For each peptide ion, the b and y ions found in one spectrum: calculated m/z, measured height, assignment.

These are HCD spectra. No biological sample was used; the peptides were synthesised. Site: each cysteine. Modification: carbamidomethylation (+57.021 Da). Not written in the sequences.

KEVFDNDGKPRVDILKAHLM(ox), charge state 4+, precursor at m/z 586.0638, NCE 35
```
* 654.876|100 = y11(2+)
* 166.053|72 = y1
* 279.137|45 = y2
* 747.435|38 = y13(2+)
* 662.347|32 = y17(3+)
* 919.483|30 = y16(2+)
* 416.196|23 = y3
* 615.328|23 = y5
* 357.213|21 = b3
* 487.233|21 = y4
* 619.309|21 = b5
* 993.017|19 = y17(2+)
* 750.876|17 = b13(2+)
* 861.970|17 = y15(2+)
* 695.370|15 = y18(3+)
* 258.145|13 = b2
* 498.626|13 = y13(3+)
* 500.920|13 = b13(3+)
* 574.982|13 = y15(3+)
* 804.948|13 = y14(2+)
* 848.378|13 = b7
* 504.282|11 = b4
* 688.373|11 = b18(3+)
* 738.384|11 = y19(3+)
* 728.412|9 = y6
* 841.496|9 = y7
* 613.324|8 = y16(3+)
* 718.924|8 = y12(2+)
* 364.710|6 = y6(2+)
* 421.252|6 = y7(2+)
* 807.418|6 = b14(2+)
* 905.400|6 = b8
* 536.968|4 = y14(3+)
* 726.067|4 = b19(3+)
* 733.352|4 = b6
* 308.168|2 = y5(2+)
```

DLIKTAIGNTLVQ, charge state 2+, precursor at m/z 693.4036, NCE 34
```
* 147.076|100 = y1
* 246.145|65 = y2
* 514.293|35 = b10(2+)
* 229.118|31 = b2
* 1027.578|19 = b10
* 755.466|17 = b7
* 642.382|14 = b6
* 342.202|11 = b3
* 926.531|11 = b9
* 571.345|8 = b5
* 812.488|8 = b8
* 1140.662|5 = b11
* 359.229|3 = y3
* 463.769|3 = b9(2+)
* 470.297|3 = b4
* 1044.605|2 = y10
* 1239.731|2 = b12
* 460.277|1 = y4
```

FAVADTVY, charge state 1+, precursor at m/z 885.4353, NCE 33
```
* 219.113|100 = b2
* 318.181|80 = b3
* 389.218|22 = b4
* 605.293|22 = b6
* 504.245|15 = b5
* 281.150|8 = y2
* 182.081|3 = y1
* 704.361|3 = b7
```

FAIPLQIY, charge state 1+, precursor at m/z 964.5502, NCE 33
```
* 633.361|100 = y5
* 670.392|38 = b6
* 182.081|37 = y1
* 429.250|30 = b4
* 423.224|29 = y3
* 219.113|28 = b2
* 332.197|18 = b3
* 746.445|14 = y6
* 295.165|12 = y2
```

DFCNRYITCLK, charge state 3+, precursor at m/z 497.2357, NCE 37
```
* 614.302|100 = y9(2+)
* 147.113|86 = y1
* 521.275|82 = y4
* 260.197|58 = y2
* 534.287|42 = y8(2+)
* 420.228|38 = y3
* 693.277|18 = b5
* 634.359|17 = y5
* 263.103|14 = b2
* 969.425|14 = b7
* 797.423|10 = y6
* 477.266|9 = y7(2+)
* 687.836|6 = y10(2+)
* 856.341|6 = b6
* 347.142|3 = b5(2+)
* 423.133|3 = b3
* 485.216|2 = b7(2+)
* 1067.567|2 = y8
```

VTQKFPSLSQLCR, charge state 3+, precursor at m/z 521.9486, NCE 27
```
* 663.324|100 = y5
* 732.885|48 = y12(2+)
* 448.234|47 = y3
* 576.292|46 = y4
* 960.493|40 = y8
* 201.123|35 = b2
* 682.361|35 = y11(2+)
* 788.430|26 = b7
* 618.332|21 = y10(2+)
* 335.150|20 = y2
* 332.166|18 = y5(2+)
* 776.408|18 = y6
* 604.345|17 = b5
* 1107.562|15 = y9
* 480.750|13 = y8(2+)
* 554.284|11 = y9(2+)
* 901.514|11 = b8
* 175.119|10 = y1
* 863.440|9 = y7
* 394.719|7 = b7(2+)
* 457.277|5 = b4
* 388.708|4 = y6(2+)
* 451.261|4 = b8(2+)
* 701.398|4 = b6
* 288.650|2 = y4(2+)
* 329.182|2 = b3
* 351.203|2 = b6(2+)
* 494.777|2 = b9(2+)
```

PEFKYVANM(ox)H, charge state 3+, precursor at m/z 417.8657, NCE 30
```
* 488.192|100 = y4
* 156.077|90 = y1
* 227.103|66 = b2
* 587.261|37 = y5
* 417.155|29 = y3
* 502.266|26 = b4
* 750.324|26 = y6
* 374.171|25 = b3
* 303.112|22 = y2
* 333.168|22 = b5(2+)
* 665.329|18 = b5
* 382.703|14 = b6(2+)
* 439.713|13 = y7(2+)
* 251.637|8 = b4(2+)
* 513.247|8 = y8(2+)
* 577.769|7 = y9(2+)
* 294.134|4 = y5(2+)
```

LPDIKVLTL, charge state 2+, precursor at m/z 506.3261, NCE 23
```
* 449.784|100 = y8(2+)
* 801.508|17 = y7
* 898.561|13 = y8
* 233.150|8 = y2
* 211.144|7 = b2
* 440.779|7 = b8(2+)
* 779.503|7 = b7
* 573.397|4 = y5
* 686.481|4 = y6
* 880.550|4 = b8
* 132.102|3 = y1
* 666.419|3 = b6
* 326.171|2 = b3
* 439.255|2 = b4
```